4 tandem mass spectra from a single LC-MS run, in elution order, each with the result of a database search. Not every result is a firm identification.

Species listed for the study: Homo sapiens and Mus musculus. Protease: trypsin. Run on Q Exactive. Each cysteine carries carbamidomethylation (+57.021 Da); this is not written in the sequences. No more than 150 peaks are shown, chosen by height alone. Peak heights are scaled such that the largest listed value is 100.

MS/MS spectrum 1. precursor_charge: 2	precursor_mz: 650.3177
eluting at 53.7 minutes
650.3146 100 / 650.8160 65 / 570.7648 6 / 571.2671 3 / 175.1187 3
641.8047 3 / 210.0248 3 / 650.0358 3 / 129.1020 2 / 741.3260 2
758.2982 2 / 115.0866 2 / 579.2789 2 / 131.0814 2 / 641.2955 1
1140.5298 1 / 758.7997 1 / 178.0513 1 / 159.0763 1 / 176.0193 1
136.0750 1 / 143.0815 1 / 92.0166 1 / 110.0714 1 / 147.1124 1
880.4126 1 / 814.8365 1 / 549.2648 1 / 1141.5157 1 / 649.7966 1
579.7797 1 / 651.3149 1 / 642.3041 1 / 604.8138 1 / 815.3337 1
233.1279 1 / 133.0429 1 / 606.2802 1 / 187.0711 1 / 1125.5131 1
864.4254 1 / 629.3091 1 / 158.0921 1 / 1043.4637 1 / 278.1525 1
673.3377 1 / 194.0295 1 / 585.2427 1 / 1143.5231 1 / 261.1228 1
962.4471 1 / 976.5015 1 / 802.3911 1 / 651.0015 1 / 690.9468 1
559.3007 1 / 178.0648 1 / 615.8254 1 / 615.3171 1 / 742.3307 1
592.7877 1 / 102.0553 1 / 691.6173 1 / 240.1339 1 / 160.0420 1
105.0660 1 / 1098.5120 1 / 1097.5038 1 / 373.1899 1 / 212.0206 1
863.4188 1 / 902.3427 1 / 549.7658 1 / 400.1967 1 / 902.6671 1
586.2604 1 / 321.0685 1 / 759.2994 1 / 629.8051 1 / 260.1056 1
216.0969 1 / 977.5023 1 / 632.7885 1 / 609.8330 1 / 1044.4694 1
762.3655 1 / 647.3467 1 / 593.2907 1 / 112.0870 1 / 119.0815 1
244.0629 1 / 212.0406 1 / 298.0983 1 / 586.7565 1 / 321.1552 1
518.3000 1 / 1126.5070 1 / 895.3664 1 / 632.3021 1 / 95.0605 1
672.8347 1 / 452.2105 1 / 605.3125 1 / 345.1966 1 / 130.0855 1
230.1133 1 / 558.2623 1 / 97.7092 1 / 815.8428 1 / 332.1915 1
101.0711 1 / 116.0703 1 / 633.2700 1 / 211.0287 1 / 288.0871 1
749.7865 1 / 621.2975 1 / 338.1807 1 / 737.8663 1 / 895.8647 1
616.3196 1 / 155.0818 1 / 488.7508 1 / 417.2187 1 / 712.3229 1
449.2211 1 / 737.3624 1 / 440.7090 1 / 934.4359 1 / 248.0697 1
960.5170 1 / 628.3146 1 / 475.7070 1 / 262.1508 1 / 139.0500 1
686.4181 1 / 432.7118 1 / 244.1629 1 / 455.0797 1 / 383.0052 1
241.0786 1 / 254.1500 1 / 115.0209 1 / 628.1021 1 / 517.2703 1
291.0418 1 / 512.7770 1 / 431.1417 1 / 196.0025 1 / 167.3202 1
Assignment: AAPYRGVSCYR
Reliability: very high
Mods: only the fixed ones
Precursor mass error: +1.4 ppm
Labelled peaks: 175.1187 y1, 338.1807 y2, 585.2427 y4, 741.3260 y6, 449.2211 y7^2, 579.2789 y9^2, 143.0815 b2, 240.1339 b3, 559.3007 b5, 962.4471 b9, 1125.5131 b10, 158.0921 y1-NH3, 321.1552 y2-NH3, 880.4126 y7-NH3, 440.7090 y7-NH3^2, 1043.4637 y8-NH3, 1140.5298 y9-NH3, 570.7648 y9-NH3^2, 606.2802 y10-NH3^2, 115.0866 a2, 641.8047 precursor-NH3^2, 650.3146 precursor^2, 112.0870 imm. R-NH3, 133.0429 imm. C(cam), 136.0750 imm. Y, 571.2671 y9-NH3^2 iso1, 579.7797 y9^2 iso1, 642.3041 precursor-NH3^2 iso1, 650.8160 precursor^2 iso1, 651.3149 precursor^2 iso2, 742.3307 y6 iso1, 1044.4694 y8-NH3 iso1, 1126.5070 b10 iso1

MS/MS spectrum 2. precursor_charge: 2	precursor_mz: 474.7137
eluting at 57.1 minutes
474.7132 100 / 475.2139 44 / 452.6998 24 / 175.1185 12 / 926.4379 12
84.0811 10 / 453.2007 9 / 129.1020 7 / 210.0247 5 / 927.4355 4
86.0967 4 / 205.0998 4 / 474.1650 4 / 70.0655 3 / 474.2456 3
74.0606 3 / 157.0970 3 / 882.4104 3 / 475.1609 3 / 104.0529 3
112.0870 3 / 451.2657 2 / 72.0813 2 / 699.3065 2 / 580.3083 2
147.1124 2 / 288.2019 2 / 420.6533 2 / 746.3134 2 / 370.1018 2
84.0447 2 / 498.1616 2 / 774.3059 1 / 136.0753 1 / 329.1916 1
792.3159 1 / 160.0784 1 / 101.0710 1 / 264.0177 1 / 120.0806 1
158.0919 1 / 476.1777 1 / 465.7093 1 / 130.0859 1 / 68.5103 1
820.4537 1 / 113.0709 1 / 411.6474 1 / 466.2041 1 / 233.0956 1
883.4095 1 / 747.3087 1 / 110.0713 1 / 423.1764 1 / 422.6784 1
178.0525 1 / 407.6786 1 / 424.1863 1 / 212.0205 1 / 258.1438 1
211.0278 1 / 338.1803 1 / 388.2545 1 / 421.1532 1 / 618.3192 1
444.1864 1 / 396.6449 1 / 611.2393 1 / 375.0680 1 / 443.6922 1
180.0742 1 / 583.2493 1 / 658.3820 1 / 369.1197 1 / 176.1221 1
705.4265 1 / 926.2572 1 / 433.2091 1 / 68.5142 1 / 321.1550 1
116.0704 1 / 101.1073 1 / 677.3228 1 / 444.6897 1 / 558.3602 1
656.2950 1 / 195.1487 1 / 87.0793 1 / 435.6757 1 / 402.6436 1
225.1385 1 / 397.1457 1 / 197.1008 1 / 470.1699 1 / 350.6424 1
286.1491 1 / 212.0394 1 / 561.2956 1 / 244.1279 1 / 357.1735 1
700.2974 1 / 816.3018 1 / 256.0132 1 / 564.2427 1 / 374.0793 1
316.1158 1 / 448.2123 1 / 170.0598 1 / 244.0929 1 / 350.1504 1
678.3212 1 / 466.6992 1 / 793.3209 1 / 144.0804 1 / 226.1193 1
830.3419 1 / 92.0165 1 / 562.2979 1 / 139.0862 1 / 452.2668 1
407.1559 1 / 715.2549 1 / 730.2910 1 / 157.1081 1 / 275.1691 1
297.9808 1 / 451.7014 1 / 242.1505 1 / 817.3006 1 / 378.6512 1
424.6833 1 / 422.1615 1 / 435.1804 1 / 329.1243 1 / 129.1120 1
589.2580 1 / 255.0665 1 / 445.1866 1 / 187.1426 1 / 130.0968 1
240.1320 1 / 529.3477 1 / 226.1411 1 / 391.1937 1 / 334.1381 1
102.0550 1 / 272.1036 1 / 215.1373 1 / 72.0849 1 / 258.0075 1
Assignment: no peptide assigned

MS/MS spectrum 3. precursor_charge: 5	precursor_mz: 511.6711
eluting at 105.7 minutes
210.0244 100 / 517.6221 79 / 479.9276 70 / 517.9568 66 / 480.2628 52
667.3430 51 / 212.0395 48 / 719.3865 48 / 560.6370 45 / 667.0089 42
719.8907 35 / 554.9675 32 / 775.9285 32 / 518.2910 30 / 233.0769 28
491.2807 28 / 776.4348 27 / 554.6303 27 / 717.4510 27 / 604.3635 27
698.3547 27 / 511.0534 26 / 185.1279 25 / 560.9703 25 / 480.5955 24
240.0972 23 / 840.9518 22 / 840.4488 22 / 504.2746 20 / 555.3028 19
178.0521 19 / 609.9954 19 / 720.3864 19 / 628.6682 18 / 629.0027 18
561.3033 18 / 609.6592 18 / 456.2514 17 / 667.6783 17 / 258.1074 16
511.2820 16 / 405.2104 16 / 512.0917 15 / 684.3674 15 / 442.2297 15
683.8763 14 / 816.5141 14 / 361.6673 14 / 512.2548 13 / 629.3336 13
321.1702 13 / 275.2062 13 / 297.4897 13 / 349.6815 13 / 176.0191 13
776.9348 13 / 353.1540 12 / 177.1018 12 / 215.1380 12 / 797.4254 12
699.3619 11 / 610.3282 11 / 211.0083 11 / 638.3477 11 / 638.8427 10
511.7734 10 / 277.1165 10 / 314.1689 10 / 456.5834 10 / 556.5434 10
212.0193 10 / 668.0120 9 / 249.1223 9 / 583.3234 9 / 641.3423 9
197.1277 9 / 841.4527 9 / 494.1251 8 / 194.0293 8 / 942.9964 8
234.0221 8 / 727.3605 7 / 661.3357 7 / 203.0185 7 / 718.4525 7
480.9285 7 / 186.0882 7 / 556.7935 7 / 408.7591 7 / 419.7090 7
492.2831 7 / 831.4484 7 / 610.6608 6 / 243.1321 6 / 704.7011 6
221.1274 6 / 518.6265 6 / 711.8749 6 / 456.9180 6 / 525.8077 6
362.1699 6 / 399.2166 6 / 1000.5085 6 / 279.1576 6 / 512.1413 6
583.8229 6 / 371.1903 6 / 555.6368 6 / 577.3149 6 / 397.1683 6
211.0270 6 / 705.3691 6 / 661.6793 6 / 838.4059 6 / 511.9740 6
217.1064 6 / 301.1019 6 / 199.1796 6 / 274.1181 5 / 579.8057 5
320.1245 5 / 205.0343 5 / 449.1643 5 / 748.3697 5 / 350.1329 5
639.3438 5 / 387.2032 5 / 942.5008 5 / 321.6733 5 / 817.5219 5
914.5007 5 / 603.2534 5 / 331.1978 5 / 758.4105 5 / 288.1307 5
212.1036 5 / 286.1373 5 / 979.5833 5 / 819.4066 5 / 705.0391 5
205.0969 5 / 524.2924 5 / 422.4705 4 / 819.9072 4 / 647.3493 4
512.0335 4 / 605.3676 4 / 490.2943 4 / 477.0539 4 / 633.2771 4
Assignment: ALEQLN[+0.9840]GFELAGRPMKVGHVTER at M+1
Reliability: high
Mods: deamidation on N6
Labelled peaks: 405.2104 y3, 504.2746 y4, 641.3423 y5, 321.1702 y5^2, 698.3547 y6, 349.6815 y6^2, 797.4254 y7, 399.2166 y7^2, 577.3149 y10^2, 683.8763 y12^2, 456.2514 y12^3, 719.3865 y13^2, 479.9276 y13^3, 775.9285 y14^2, 517.6221 y14^3, 840.4488 y15^2, 560.6370 y15^3, 609.6592 y16^3, 942.5008 y17^2, 628.6682 y17^3, 667.0089 y18^3, 704.7011 y19^3, 185.1279 b2, 314.1689 b3, 442.2297 b4, 727.3605 b7, 387.2032 y3-H2O, 831.4484 y15-H2O^2, 699.3619 a7, 177.1018 GF-CO internal, 205.0969 GF internal, 215.1380 LE-CO internal, 240.0972 EQ-H2O internal, 243.1321 LE internal, 249.1223 FE-CO internal, 258.1074 EQ internal, 277.1165 FE internal, 286.1373 LN[+0.9840]G internal, 320.1245 N[+0.9840]GF internal, 371.1903 LEQ internal, 449.1643 N[+0.9840]GFE internal, 321.6733 y5^2 iso1, 456.5834 y12^3 iso1, 456.9180 y12^3 iso2, 480.2628 y13^3 iso1, 480.5955 y13^3 iso2, 480.9285 y13^3 iso3, 517.9568 y14^3 iso1, 518.2910 y14^3 iso2, 518.6265 y14^3 iso3, 560.9703 y15^3 iso1, 561.3033 y15^3 iso2, 609.9954 y16^3 iso1, 610.3282 y16^3 iso2, 610.6608 y16^3 iso3, 629.0027 y17^3 iso1, 629.3336 y17^3 iso2, 667.3430 y18^3 iso1, 667.6783 y18^3 iso2, 668.0120 y18^3 iso3, 705.0391 y19^3 iso1, 705.3691 y19^3 iso2, 719.8907 y13^2 iso1, 720.3864 y13^2 iso2, 776.4348 y14^2 iso1, 776.9348 y14^2 iso2, 840.9518 y15^2 iso1, 841.4527 y15^2 iso2, 942.9964 y17^2 iso1

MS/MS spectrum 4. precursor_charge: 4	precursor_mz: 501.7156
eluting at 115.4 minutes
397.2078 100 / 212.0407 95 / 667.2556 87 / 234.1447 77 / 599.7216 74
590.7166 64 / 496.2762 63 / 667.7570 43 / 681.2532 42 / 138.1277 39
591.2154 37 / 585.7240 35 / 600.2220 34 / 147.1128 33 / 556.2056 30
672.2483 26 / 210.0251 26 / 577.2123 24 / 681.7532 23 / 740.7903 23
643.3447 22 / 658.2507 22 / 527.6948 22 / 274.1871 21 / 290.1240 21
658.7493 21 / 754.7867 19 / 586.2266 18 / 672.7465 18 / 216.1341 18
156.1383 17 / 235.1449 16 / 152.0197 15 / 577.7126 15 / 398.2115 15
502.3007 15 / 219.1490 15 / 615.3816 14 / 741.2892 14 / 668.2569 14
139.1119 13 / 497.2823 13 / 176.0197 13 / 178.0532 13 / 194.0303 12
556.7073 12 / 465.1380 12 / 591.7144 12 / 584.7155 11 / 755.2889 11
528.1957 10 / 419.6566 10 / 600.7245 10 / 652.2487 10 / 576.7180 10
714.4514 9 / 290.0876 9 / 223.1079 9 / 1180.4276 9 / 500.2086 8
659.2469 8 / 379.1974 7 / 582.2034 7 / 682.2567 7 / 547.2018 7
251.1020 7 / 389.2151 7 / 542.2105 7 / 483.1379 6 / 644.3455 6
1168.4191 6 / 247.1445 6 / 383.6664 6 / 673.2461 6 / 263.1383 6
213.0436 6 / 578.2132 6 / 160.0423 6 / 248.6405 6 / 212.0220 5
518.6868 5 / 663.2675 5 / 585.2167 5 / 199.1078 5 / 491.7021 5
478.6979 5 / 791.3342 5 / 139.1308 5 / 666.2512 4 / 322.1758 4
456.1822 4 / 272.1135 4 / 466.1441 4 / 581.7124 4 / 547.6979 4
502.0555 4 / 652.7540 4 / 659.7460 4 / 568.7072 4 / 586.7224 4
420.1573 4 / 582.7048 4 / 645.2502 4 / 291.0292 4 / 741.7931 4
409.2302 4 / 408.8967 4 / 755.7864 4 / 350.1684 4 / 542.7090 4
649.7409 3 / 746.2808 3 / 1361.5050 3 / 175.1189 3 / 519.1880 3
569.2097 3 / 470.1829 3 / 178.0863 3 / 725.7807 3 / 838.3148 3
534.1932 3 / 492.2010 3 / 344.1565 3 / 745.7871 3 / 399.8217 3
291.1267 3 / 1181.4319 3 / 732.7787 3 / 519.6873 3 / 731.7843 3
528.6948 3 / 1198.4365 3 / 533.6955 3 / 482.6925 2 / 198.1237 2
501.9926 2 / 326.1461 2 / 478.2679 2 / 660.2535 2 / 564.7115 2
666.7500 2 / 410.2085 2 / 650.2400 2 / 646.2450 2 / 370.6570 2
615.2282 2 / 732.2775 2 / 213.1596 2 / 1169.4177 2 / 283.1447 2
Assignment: NTQPIMDTDGSYFVYSK with a calcium ion in place of two protons (+37.947 Da); the site is not settled
Reliability: high
Labelled peaks: 147.1128 y1, 234.1447 y2, 397.2078 y3, 199.1078 y3^2, 496.2762 y4, 248.6405 y4^2, 643.3447 y5, 322.1758 y5^2, 725.7807 y12^2, 344.1565 b3, 838.3148 b7, 1198.4365 b11, 1361.5050 b12, 216.1341 y2-H2O, 379.1974 y3-H2O, 478.2679 y4-H2O, 326.1461 b3-H2O, 1180.4276 b11-H2O, 350.1684 VYS internal, 410.2085 YFV internal, 398.2115 y3 iso1, 497.2823 y4 iso1, 644.3455 y5 iso1, 1181.4319 b11-H2O iso1